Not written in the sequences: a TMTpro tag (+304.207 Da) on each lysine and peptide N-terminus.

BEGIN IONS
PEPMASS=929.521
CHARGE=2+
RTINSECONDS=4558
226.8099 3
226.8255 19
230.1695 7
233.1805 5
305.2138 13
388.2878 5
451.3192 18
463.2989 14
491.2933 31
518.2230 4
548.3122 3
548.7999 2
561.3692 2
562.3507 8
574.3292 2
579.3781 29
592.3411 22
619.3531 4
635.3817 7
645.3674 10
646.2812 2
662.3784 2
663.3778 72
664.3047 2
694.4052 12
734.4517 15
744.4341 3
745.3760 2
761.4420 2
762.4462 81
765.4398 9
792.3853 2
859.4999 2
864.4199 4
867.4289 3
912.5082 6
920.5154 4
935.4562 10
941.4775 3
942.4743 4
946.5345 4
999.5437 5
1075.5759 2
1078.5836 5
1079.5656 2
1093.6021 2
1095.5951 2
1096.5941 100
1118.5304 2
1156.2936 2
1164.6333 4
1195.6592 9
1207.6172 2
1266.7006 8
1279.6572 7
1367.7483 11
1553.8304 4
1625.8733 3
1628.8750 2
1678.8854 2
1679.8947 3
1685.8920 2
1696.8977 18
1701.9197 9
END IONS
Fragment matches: [(1096.5941, "y7"), (762.4462, "b4"), (663.3778, "b3"), (491.2933, "b1"), (579.3781, "y2"), (592.3411, "b2"), (451.3192, "y1"), (734.4517, "a4"), (463.2989, "a1"), (305.2138, "cleaved tag"), (694.4052, "y3"), (1367.7483, "y10"), (645.3674, "b3-H2O"), (765.4398, "y4"), (1195.6592, "y8"), (1266.7006, "y9"), (562.3507, "y2-NH3"), (1279.6572, "b9"), (635.3817, "a3"), (912.5082, "y5"), (1078.5836, "y7-H2O"), (999.5437, "y6"), (518.2230, "int. PSFAD"), (920.5154, "prec-H2O(2+)"), (1164.6333, "b8"), (946.5345, "b6"), (744.4341, "b4-H2O"), (1093.6021, "b7"), (574.3292, "b2-H2O"), (561.3692, "y2-H2O"), (1079.5656, "y7-NH3"), (548.7999, "y7(2+)"), (646.2812, "int. PSFADQ"), (859.4999, "b5")]
Putative peptide: WTAVPSFADQK - very strong
Cleavages seen: 10 of 10 | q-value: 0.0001 | Measured neutral mass: 1857.027 Da | Residues whose order the peaks leave open: none

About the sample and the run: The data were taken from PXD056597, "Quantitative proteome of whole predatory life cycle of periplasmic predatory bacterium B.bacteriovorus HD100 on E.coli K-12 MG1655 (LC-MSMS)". Derived from Bdellovibrio bacteriovorus HD100. Conditions of this sample: strain: HD100 and K-12 MG1655; material: cell pellet; genotype: wild type; medium: Ca/HEPES buffer. The digesting enzyme was trypsin. Instrument: Orbitrap Fusion Lumos.